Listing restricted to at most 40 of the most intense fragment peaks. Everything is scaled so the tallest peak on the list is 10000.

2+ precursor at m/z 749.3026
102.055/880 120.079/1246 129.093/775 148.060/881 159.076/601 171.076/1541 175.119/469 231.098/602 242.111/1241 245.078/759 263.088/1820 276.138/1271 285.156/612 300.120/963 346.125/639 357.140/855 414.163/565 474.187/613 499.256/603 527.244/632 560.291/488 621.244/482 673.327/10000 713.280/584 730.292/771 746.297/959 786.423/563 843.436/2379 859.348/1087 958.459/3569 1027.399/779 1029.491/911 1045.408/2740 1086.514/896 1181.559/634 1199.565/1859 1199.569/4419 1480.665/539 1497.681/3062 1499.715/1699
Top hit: FQSEEQQQTEDE
Confidence: moderate, 80%
Close rivals: something else (very weak, 20%)
Ion assignments:
m/z 148.060: y1
m/z 263.088: y2
m/z 276.138: b2
m/z 621.244: b5
m/z 245.078: y2-H2O
m/z 859.348: b7-H2O
m/z 102.055: immonium E
m/z 120.079: immonium F

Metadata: The proteins had been digested by trypsin.